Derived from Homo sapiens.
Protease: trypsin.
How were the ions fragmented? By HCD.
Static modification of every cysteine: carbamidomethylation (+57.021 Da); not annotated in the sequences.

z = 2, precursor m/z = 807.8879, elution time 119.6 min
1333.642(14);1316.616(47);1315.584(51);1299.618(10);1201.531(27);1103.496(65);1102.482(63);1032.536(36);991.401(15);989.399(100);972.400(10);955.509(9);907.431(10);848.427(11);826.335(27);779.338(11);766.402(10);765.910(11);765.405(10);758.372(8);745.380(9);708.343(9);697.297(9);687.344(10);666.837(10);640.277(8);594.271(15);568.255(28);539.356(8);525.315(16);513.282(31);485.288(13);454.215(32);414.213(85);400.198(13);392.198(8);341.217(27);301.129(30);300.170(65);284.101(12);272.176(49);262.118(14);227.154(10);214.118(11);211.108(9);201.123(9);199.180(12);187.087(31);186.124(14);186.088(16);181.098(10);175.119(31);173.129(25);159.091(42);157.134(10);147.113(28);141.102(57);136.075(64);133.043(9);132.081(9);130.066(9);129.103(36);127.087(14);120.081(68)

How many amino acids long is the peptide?
It contains 12 residues.

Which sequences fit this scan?
IWNVIYEENCFK
Certainty: 99%

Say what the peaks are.
| m/z | ion |
|---|---|
| 120.081 | imm F |
| 129.103 | y1-H2O |
| 133.043 | imm C(cam) |
| 136.075 | imm Y |
| 147.113 | y1 |
| 159.091 | imm W |
| 186.124 | internal NV-CO |
| 214.118 | internal NV |
| 272.176 | a2 |
| 300.170 | b2 |
| 301.129 | internal WN |
| 400.198 | internal WNV |
| 414.213 | b3 |
| 454.215 | y3 |
| 485.288 | a4 |
| 513.282 | b4 |
| 568.255 | y4 |
| 697.297 | y5 |
| 826.335 | y6 |
| 989.399 | y7 |
| 1102.482 | y8 |
| 1315.584 | y10 |